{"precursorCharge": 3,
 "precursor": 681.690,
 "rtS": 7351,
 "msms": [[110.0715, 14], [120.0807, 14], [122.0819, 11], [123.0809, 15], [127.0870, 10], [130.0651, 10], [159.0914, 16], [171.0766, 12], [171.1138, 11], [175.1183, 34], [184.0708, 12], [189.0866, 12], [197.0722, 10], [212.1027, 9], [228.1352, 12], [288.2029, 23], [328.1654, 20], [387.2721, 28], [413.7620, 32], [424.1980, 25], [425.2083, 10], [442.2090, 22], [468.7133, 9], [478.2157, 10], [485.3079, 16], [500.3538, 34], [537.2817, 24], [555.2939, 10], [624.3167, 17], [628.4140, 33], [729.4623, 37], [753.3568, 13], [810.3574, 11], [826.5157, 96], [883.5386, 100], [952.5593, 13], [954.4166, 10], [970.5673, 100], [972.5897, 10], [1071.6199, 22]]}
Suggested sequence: (+27.99)-IWNLSENSTSGPTQLVLR (prob. 80%)
Observed mass: 2042.048 Da
Matched peaks:
- 159.0914: imm W
- 171.0766: ST-18 internal
- 175.1183: y1
- 189.0866: ST internal
- 228.1352: NL internal
- 288.2029: y2
- 328.1654: b2
- 387.2721: y3
- 413.7620: y7(2+)
- 424.1980: b3-18
- 442.2090: b3
- 500.3538: y4
- 537.2817: b4-18
- 555.2939: b4
- 624.3167: b5-18
- 628.4140: y5
- 729.4623: y6
- 753.3568: b6-18
- 826.5157: y7
- 883.5386: y8
- 952.5593: y9-18
- 970.5673: y9
- 1071.6199: y10

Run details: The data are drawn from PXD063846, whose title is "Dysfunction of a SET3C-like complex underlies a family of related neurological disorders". The sample was taken from Mus musculus. Sample details: strain: Flp-In T-REx 293; material: cells; genotype: TBLR1 knockout; treatment: bait: wild-type TBLR1-mCherry. Protease for the digest: trypsin. Fragmentation type: HCD.